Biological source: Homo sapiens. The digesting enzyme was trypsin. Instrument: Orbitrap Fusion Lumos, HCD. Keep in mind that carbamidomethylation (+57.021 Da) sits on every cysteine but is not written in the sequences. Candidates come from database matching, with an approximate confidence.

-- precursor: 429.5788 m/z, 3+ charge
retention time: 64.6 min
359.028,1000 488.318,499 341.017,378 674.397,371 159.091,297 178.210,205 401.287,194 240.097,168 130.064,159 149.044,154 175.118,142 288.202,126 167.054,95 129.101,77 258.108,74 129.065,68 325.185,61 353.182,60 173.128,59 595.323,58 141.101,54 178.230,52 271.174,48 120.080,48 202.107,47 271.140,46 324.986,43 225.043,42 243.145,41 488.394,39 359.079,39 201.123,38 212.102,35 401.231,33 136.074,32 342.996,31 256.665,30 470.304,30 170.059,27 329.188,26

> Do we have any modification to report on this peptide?
Yes. The peptide carries the following: a diglycine remnant of ubiquitin on K4.

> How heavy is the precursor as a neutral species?
By the relation M = (m/z − 1.00728) × 3, M is 1285.715 Da.

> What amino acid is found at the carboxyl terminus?
Arginine [R].

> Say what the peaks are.
y1+ (175.118), y2+ (288.202), y3+ (401.287), y4+ (488.318), y5+ (674.397), b2+ (258.108), y2-NH3+ (271.174), y4-H2O+ (470.304), y5-NH3++ (329.188), b2-H2O+ (240.097), b3-H2O+ (353.182), b4-H2O+ (595.323), internal SL-CO (173.128), internal SL (201.123), imm W (159.091)

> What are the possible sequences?
EQIK[+114.0429]WSLLR
Match confidence: 99%
Alternatives: none